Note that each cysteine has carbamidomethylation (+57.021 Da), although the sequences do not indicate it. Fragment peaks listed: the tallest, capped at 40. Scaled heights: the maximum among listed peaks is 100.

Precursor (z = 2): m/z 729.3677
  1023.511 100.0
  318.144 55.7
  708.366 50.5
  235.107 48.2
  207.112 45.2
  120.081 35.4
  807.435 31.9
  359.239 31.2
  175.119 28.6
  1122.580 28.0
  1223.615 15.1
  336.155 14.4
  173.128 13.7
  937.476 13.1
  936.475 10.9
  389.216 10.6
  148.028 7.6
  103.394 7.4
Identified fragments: {"Imm-F": 120.08, "y1": 175.12, "a2": 207.11, "b2": 235.11, "b3-H2O": 318.14, "b3": 336.16, "y3": 359.24, "y6": 708.37, "y7": 807.44, "y8": 936.48, "y9": 1023.51, "y10": 1122.58, "y11": 1223.62}
Best candidate: SFTVSEVYADALR
Confidence in the match: firm
Chemical formula: C65H100N16O22; Calculated mass: 1456.7198 Da; Mass error: +0.7 ppm; Matched intensity: 90%; Bond coverage: 8 of 12; Source protein: Protein sidekick-1 (SDK1, A0A2B4RTV5); Protein's organism: Stylophora pistillata; Measured neutral mass: 1456.721 Da

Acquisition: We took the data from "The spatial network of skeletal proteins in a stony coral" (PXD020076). The sample is from Stylophora pistillata. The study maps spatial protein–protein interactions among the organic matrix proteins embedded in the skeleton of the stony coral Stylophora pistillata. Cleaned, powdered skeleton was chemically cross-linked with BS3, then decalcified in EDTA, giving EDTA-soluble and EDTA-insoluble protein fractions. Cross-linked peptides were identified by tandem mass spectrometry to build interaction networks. Experimental condition: material: skeleton (cleaned skeletal powder); treatment: BS3 cross-linking; extract: EDTA-soluble skeletal organic matrix. Proteolysis was carried out with trypsin. Measured on Q Exactive HF.